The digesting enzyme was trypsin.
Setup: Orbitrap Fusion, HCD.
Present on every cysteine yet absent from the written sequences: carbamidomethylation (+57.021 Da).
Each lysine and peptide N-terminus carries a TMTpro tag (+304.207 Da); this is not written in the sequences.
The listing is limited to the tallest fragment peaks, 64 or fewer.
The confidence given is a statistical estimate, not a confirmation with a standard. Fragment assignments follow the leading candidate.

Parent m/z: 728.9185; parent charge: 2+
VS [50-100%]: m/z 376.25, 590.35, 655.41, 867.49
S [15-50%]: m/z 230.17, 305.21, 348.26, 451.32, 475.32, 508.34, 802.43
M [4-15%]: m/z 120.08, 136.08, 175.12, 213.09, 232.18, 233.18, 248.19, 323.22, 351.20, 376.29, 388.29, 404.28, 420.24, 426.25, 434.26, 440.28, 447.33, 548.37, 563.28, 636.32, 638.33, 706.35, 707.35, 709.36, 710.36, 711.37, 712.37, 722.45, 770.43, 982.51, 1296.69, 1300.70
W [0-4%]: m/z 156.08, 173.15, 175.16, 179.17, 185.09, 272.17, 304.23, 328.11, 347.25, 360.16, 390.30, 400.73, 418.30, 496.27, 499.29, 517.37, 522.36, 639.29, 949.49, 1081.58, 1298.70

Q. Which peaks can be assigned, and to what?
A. 451.32 y1 | 508.34 y2 | 655.41 y3 | 770.43 y4 | 867.49 y5 | 982.51 y6 | 1081.58 y7 | 376.25 b1 | 475.32 b2 | 590.35 b3 | 802.43 b5 | 949.49 b6 | 348.26 a1 | 447.33 a2 | 185.09 DP-CO internal | 213.09 DP internal | 328.11 DPD internal | 360.16 PDF internal | 120.08 imm(F) | 305.21 tag ion

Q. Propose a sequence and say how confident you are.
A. {"AVDPDFGK": 0.99}

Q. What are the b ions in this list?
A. b1, b2, b3, b5 and b6.

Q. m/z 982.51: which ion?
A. The ion observed at m/z 982.51 is y6. It represents the last 6 residues (DPDFGK), charge 1+.

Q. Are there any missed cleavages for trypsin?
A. No site was missed.

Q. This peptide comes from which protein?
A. Cadherin-12 (Cdh12, F1M1A2), residues 293 to 300; it is shared, with other genes numbering 1.